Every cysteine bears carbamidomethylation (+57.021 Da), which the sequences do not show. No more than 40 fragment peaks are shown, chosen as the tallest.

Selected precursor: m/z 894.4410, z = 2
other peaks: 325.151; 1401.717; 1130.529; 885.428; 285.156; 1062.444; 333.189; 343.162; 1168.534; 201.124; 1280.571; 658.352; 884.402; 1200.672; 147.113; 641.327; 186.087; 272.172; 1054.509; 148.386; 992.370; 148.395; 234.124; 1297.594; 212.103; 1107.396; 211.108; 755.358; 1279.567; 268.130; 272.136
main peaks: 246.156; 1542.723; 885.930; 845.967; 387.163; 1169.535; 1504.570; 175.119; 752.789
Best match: RDDNSGQMLLPLSDAR, probability 0.90
Formula: C72H122N24O27S | Calculated mass: 1786.8632 Da | Precursor error: +2.4 ppm | Share of listed intensity explained: 53% | Cleavages seen: 5 of 15 | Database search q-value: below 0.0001 | Stretches of unproven order: R1-D2, N4-L10, P11-D14
Interpreted peaks: y1 (175.119); y2 (246.156); y6 (658.352); y13 (1401.717); b2 (272.136); b3 (387.163); b10 (1130.529); b14 (1542.723); y6-NH3 (641.327); parent-H2O++ (885.428); parent-NH3++ (885.930); internal-GQ (186.087); internal-LS (201.124)

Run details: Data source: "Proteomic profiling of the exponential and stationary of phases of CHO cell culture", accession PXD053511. The sample was taken from Cricetulus griseus. The sample: strain: CHO-K1GS (non-antibody producing); material: cell pellet; medium: CD FortiCHO with 4 mM L-glutamine; treatment: cycloheximide before harvest; dose: 100 µg/ml for 5 min; time: 96 h (exponential phase). Proteins were digested with trypsin. Precursors were fragmented using HCD; instrument: Orbitrap Eclipse.